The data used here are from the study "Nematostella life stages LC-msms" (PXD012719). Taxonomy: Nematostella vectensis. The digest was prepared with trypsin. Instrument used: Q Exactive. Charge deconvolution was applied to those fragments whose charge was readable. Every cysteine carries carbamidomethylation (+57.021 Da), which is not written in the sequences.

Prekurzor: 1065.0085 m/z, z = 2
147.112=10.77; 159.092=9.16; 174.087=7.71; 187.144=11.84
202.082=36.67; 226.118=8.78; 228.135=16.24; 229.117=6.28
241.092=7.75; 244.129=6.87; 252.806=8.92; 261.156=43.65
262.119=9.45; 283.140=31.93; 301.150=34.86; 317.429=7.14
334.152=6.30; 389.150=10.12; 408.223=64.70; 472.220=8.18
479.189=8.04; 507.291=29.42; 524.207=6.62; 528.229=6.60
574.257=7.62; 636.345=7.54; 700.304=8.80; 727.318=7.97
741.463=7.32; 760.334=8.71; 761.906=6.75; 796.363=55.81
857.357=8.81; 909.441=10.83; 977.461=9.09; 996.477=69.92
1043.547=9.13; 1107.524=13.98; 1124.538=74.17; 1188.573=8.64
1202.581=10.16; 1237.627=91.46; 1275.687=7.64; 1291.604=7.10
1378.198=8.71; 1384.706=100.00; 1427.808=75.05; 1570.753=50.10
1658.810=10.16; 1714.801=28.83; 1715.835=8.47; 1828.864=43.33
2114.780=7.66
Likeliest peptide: NSVNGSWFIQSICEVFNK
Reliability: very strong, 99%
Modifications: only the fixed ones | Chemical formula: C95H141N25O29S | Calculated mass: 2128.0048 Da | Cleavages seen: 15 of 17 | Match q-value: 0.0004 | Protein: Caspase-3 (NEMVEDRAFT_v1g234845, A7S364) | Location: 318-335 | Protein's organism: Nematostella vectensis | Observed mass: 2128.002 Da | Stretches of unproven order: N1-S2, C13-E14
Annotated peaks: y1 (147.11), imm. W (159.09), a2 (174.09), b2 (202.08), internal EV (229.12), y2-NH3 (244.13), y2 (261.16), internal FN (262.12), b3-H2O (283.14), b3 (301.15), internal WF (334.15), internal CEV (389.15), y3 (408.22), b5 (472.22), y4 (507.29), b7-H2O (727.32), y6 (796.36), y7 (909.44), y8 (996.48), y9-NH3 (1107.52), y9 (1124.54), y10 (1237.63), y11 (1384.71), y12 (1570.75), y14 (1714.80), y15 (1828.86)